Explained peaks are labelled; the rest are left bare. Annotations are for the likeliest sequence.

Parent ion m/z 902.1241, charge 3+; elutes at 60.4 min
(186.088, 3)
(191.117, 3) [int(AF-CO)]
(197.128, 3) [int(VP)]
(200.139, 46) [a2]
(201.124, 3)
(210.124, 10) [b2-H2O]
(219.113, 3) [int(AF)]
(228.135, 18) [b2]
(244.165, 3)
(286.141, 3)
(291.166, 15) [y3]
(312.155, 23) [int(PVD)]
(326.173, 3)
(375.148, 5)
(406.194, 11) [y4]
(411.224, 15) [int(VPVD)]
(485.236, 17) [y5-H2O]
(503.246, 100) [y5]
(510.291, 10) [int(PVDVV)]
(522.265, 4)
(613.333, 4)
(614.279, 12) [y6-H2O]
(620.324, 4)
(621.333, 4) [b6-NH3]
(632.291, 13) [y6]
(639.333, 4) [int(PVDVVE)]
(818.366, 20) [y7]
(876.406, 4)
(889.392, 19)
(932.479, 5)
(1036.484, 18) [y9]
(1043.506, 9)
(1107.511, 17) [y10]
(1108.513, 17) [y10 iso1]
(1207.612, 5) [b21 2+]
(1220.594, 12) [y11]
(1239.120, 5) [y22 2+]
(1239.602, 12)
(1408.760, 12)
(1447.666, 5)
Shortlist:
- QVPVDVVEM[Oxidation]KETIIAFAWEPN[Deamidated]GSK [high]
Modifications: oxidation on M9 and deamidation on N21 | Chemical formula: C122H190N28O39S | Theoretical neutral mass: 2703.3466 Da | Precursor error: +1.4 ppm | Backbone bonds with an ion: 9 of 23 | Protein: Eukaryotic translation initiation factor 3 subunit B (EIF3B, P55884) | Protein positions: 553-576

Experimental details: This one is from Homo sapiens. Recorded for this sample: strain: HEK293T; material: cells; treatment: paclitaxel (mitotic arrest); time: mitosis; medium: DMEM with 10% fetal bovine serum; extract: anti-FLAG immunoprecipitation, in-gel digest. Proteolysis was carried out with trypsin. Acquisition: HCD on Q Exactive HF.